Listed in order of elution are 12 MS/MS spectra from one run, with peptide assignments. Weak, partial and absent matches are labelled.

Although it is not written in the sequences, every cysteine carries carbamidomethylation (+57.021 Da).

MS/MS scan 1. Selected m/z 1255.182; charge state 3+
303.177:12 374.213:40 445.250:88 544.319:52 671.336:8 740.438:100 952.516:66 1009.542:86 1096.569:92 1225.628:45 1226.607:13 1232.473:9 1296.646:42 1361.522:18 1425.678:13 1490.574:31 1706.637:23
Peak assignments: y2+ +QR (303.177) | y3+ +A (374.213) | y4+ +A (445.250) | y5+ +V (544.319) | y7+ +PV (740.438) | y9+ +PD (952.516) | y10+ +G (1009.542) | y11+ +S (1096.569) | y12+ +E (1225.628) | y13+ +A (1296.646) | y14+ +E (1425.678) | b7+ (671.336) | b12+ (1232.473) | b13+ +E (1361.522) | b14+ +E (1490.574) | b16+ +SE (1706.637)
Match: AAAAKEESDDDEEESESGDDEEEAESGPDPVVAAQR
P(correct): 0.90
Modifications: none
Molecular formula: C148H227N41O74
Theoretical neutral mass: 3762.5260 Da
Source protein: RNA polymerase sigma factor RpoD (rpoD, Q88QU7)
Measured neutral mass: 3762.524 Da

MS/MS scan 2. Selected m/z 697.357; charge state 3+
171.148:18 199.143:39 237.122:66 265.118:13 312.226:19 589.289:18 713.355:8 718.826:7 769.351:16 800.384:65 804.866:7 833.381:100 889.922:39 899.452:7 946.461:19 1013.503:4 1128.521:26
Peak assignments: y11++ (589.289) | y14++ +SGD (718.826) | y15++ +T (769.351) | y16++ +A (804.866) | y17++ +G (833.381) | y18++ +I (889.922) | y19++ +I (946.461) | b2+ +VV (199.143) | b3+ +I (312.226) | a2+ (171.148)
Match: VVIIGATSGDTGSAAIEGCRR
P(correct): 0.90
Modifications: only the fixed ones
Molecular formula: C85H148N28O31S
Theoretical neutral mass: 2089.0586 Da
Source protein: Threonine synthase (thrC, Q88MU7)
Measured neutral mass: 2089.049 Da

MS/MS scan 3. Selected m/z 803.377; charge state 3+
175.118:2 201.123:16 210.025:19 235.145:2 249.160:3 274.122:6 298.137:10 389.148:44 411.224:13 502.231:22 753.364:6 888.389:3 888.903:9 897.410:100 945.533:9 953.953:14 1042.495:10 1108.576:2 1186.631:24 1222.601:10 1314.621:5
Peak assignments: y1+ +R (175.118) | y10+ (1042.495) | y18++ (897.410) | y19++ +I (953.953) | b3+ +DIC (389.148) | b4+ +L (502.231) | y18-NH3++ (888.903) | a2+ (201.123) | internal IC (274.122)
Match: DICLIPSSAHGTNPATAHMAGMR
P(correct): 0.90
Modifications: only the fixed ones
Molecular formula: C99H162N32O32S3
Theoretical neutral mass: 2407.1195 Da
Source protein: Glycine dehydrogenase (decarboxylating) 1 (gcvP1, Q88P65)
Measured neutral mass: 2407.109 Da

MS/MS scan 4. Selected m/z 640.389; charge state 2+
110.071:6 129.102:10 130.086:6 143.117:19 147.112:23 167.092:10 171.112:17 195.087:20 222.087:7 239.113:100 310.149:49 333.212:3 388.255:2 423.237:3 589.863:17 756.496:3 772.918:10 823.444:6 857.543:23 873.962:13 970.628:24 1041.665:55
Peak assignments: y1+ +K (147.112) | y4+ +AGL (388.255) | y8+ (756.496) | y9+ +T (857.543) | y10+ +L (970.628) | y11+ +A (1041.665) | y12++ +H (589.863) | b2+ +TH (239.113) | b3+ +A (310.149) | b4+ +L (423.237) | y1-H2O+ (129.102) | y1-NH3+ (130.086) | internal GL-CO (143.117) | internal GL (171.112) | immonium H (110.071)
Match: THALTAILAAGLK
P(correct): 0.99
Modifications: none
Molecular formula: C58H102N16O16
Theoretical neutral mass: 1278.7660 Da
Source protein: Glycine dehydrogenase (decarboxylating) 1 (gcvP1, Q88P65)
Measured neutral mass: 1278.763 Da

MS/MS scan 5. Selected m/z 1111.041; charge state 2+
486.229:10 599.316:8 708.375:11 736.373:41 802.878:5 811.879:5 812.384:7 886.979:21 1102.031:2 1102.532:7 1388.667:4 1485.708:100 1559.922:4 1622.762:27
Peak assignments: y13+ (1388.667) | y14+ +P (1485.708) | y15+ +H (1622.762) | y15++ (811.879) | b6+ (486.229) | b7+ +I (599.316) | b8+ +H (736.373) | y15-H2O++ (802.878) | a8+ (708.375) | prec-H2O++ (1102.031) | prec-NH3++ (1102.532) | y15++ isotope (812.384)
Match: ASGAQAIHPGYGFLSENAGFAR
P(correct): 0.60
Measured neutral mass: 2220.067 Da

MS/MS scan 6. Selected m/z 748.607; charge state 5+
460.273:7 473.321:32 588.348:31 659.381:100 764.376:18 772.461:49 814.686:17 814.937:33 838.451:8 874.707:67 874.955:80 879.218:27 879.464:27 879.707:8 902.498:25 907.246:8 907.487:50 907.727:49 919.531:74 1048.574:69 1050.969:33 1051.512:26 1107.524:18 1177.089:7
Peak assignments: y4+ (473.321) | y5+ +D (588.348) | y6+ +A (659.381) | y7+ +L (772.461) | y8+ +F (919.531) | y8++ (460.273) | y9+ +E (1048.574) | y15++ (838.451) | y16++ +K (902.498)
Match: ILQEPHASLTEQYQALLKTEGLNIEFLADGIKR
P(correct): 0.45
Other candidates: ILQEPHASLTEQYQALLKTEGLNIEFIADGIKR (0.45)
These differ only by I and L, which have the same mass.
Measured neutral mass: 3737.999 Da

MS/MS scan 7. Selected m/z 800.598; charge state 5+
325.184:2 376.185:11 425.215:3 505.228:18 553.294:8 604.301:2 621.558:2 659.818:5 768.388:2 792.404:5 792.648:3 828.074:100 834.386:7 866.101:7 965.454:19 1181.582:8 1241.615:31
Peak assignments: y6+ (768.388) | y10+ (1181.582) | y11++ +H (659.818) | y16++ (965.454) | y23++ (1241.615) | y23+++ (828.074) | b3+ +DFL (376.185) | b4+ +E (505.228) | b5+ +V (604.301) | b7+ +ET (834.386) | internal IPGG (325.184) | internal PGGAAA (425.215)
Match: DFLEVETPMLQTIPGGAAAKPFETHHNALDMAMFLR
P(correct): 0.90
Modifications: none
Molecular formula: C179H276N46O52S3
Theoretical neutral mass: 3997.9529 Da
Source protein: Lysine--tRNA ligase (lysS, Q88MS3)
Measured neutral mass: 3997.954 Da

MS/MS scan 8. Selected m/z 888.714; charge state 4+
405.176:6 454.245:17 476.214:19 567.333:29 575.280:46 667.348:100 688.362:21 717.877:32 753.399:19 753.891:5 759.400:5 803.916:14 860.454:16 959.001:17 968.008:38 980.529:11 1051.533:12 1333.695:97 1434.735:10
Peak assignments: y5+ (567.333) | y9+ (980.529) | y12+ +PQQ (1333.695) | y12++ (667.348) | y13+ +T (1434.735) | y13++ (717.877) | y14++ +A (753.399) | y15++ +T (803.916) | y16++ +L (860.454) | y19++ +GTG (968.008) | b4+ (405.176) | b5+ +A (476.214) | b6+ +V (575.280) | b7+ +I (688.362) | b8+ +A (759.400) | y19-H2O++ (959.001) | y21-NH3++ (1051.533) | internal PVWA (454.245)
Match: AFADAVIAYEPVWAIGTGLTATPQQAQDVHAAIR
P(correct): 0.90
Modifications: none
Molecular formula: C161H247N43O48
Theoretical neutral mass: 3550.8209 Da
Source protein: Triosephosphate isomerase (tpiA, Q88DV4)
Measured neutral mass: 3550.827 Da

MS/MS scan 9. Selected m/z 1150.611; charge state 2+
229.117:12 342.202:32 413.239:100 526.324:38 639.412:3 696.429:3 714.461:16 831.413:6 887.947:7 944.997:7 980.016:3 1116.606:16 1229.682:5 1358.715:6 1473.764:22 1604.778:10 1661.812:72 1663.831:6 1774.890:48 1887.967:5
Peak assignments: y6+ (714.461) | y10+ (1116.606) | y11+ +L (1229.682) | y12+ +E (1358.715) | y13+ +D (1473.764) | y14+ +M (1604.778) | y15+ +G (1661.812) | y15++ (831.413) | y16+ +L (1774.890) | y16++ (887.947) | y17+ +I (1887.967) | y18++ +A (980.016) | b2+ +DI (229.117) | b3+ +I (342.202) | b4+ +A (413.239) | b5+ +I (526.324) | b6+ +L (639.412) | b7+ +G (696.429)
Match: DIIAILGMDELSEADKQLVAR
P(correct): 0.99
Modifications: none
Molecular formula: C99H170N26O34S
Theoretical neutral mass: 2299.2093 Da
Source protein: ATP synthase subunit beta (atpD, Q88BX4)
Measured neutral mass: 2299.207 Da

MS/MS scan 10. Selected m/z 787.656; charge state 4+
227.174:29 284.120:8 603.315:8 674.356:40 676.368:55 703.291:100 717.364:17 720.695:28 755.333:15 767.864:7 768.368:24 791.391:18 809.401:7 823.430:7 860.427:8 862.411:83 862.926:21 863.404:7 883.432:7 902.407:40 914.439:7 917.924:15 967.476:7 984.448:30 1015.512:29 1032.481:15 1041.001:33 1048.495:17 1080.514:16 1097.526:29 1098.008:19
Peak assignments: y4+ (603.315) | y5+ +A (674.356) | y15++ (862.411) | y17++ +DE (984.448) | y18++ +L (1041.001) | y19++ +L (1097.526) | b2+ +LL (227.174) | y16-H2O++ (917.924) | y18-NH3++ (1032.481) | b8-H2O+ (823.430) | internal APD (284.120)
Match: LLLSAPDMLLLDEPTNHLDADSVAWLER
P(correct): 0.90
Modifications: none
Molecular formula: C140H223N35O45S
Theoretical neutral mass: 3146.5958 Da
Source protein: Energy-dependent translational throttle protein EttA (ettA, Q88Q24)
Measured neutral mass: 3146.595 Da

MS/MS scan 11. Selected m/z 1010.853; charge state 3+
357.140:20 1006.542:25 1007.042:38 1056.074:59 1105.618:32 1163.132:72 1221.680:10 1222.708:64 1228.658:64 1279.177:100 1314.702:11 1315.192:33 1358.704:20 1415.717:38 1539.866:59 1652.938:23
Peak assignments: y14+ (1539.866) | y15+ +L (1652.938) | y18++ +EMV (1006.542) | y19++ +V (1056.074) | y20++ +V (1105.618) | y21++ +D (1163.132) | y22++ +M (1228.658) | y23++ +T (1279.177) | y24++ +A (1314.702) | y26++ +DS (1415.717) | y18++ isotope (1007.042)
Match: VTDSATMDVVEMVLGGQVNKDIVNLINR
P(correct): 0.90
Modifications: none
Molecular formula: C128H220N36O44S2
Theoretical neutral mass: 3029.5526 Da
Source protein: Acetylglutamate kinase (argB, P59300)
Measured neutral mass: 3029.537 Da

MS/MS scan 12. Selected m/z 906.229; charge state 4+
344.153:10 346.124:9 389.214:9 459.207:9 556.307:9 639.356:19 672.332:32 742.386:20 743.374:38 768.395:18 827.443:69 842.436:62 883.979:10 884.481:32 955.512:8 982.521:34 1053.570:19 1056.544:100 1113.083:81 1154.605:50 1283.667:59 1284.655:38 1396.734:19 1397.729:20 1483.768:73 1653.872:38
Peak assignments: y4+ (389.214) | y6+ +HL (639.356) | y7+ +E (768.395) | y9+ +TL (982.521) | y10+ +A (1053.570) | y11+ +T (1154.605) | y12+ +E (1283.667) | y13+ +L (1396.734) | y14+ +S (1483.768) | y14++ (742.386) | y16+ +GL (1653.872) | y16++ (827.443) | y17++ +I (883.979) | y20++ +SEE (1056.544) | y21++ +I (1113.083) | b6+ (672.332) | b7+ +A (743.374) | b8+ +V (842.436) | b9+ +L (955.512) | b14+ (1397.729) | internal TGGQ (344.153) | internal SEE (346.124) | internal ISEE (459.207)
Match: AMLQDIAVLTGGQVISEEIGLSLETATLEHLGNAK
P(correct): 0.99
Modifications: none
Molecular formula: C157H265N41O54S
Theoretical neutral mass: 3620.8971 Da
Source protein: Chaperonin GroEL (groEL, Q88N55)
Measured neutral mass: 3620.887 Da

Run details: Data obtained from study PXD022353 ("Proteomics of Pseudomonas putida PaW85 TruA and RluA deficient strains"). Sample species: Pseudomonas putida KT2440. Experimental condition: strain: PaW85 (KT2440 isogenic); material: whole cells; genotype: rluA deletion; medium: M9 glucose + casamino acids; time: mid-log phase. Peptides were produced with trypsin as the protease. Instrument | LTQ Orbitrap XL.